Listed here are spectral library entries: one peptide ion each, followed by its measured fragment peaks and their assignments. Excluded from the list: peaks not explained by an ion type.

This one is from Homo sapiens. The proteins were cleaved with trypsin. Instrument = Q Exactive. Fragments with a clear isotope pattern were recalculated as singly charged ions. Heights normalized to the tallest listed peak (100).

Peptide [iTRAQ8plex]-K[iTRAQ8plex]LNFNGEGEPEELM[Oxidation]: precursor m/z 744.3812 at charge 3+
> 1953.023|13% (b12)
> 1823.980|22% (b11)
> 1597.879|100% (b9)
> 1580.858|16% (b9-NH3)
> 1569.886|20% (a9)
> 1468.835|25% (b8)
> 1411.814|24% (b7)
> 1225.750|10% (b5)
> 964.635|8% (b3)
> 737.510|5% (b1)
> 641.886|5% (b6++)
> 634.273|10% (y5)
> 469.231|7% (int. PEEL)
> 390.170|5% (y3-H2O)
> 356.146|28% (int. EPE)
> 305.212|13% (intact tag)
> 279.138|23% (y2)
> 227.103|17% (int. EP)
> 215.140|10% (y2-CH4SO)
> 199.109|9% (int. EP-CO)
> 166.054|56% (y1)
> 102.056|10% (imm E)
Chance of being right: 99%

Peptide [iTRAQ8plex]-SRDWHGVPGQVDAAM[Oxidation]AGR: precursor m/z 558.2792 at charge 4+
> 1424.735|26% (b10)
> 1296.674|19% (b9)
> 1142.605|77% (b7)
> 1043.535|100% (b6)
> 1025.514|8% (b6-H2O)
> 986.514|23% (b5)
> 958.519|19% (a5)
> 742.388|11% (y8-CH4SO)
> 707.313|20% (y7)
> 663.377|11% (b3)
> 643.314|29% (b15+++)
> 592.283|13% (y6)
> 528.292|21% (y6-CH4SO)
> 521.250|7% (y5)
> 457.251|13% (y5-CH4SO)
> 450.213|8% (y4)
> 305.213|28% (intact tag)
> 283.142|15% (int. PGQ)
> 175.120|22% (y1)
> 112.088|8% (imm R-NH3)
> 110.072|28% (imm H)
> 101.072|14% (imm Q)
Chance of being right: 99%

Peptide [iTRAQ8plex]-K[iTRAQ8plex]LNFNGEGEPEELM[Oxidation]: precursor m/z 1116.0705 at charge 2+
> 2066.101|23% (b13)
> 1953.016|62% (b12)
> 1823.974|26% (b11)
> 1806.937|5% (b11-NH3)
> 1795.964|4% (a11)
> 1694.922|6% (b10)
> 1597.875|100% (b9)
> 1580.860|12% (b9-NH3)
> 1569.882|11% (a9)
> 1468.828|11% (b8)
> 1411.810|26% (b7)
> 1282.772|6% (b6)
> 1225.747|12% (b5)
> 968.501|6% (b12-NH3++)
> 964.638|8% (b3)
> 850.593|8% (b2)
> 737.509|22% (b1)
> 634.275|58% (y5)
> 616.267|7% (y5-H2O)
> 570.278|10% (y5-CH4SO)
> 469.230|20% (int. PEEL)
> 390.170|7% (y3-H2O)
> 356.146|30% (int. EPE)
> 305.210|7% (intact tag)
> 279.137|16% (y2)
> 227.103|14% (int. EP)
> 199.108|5% (int. EP-CO)
> 166.053|17% (y1)
Chance of being right: 99%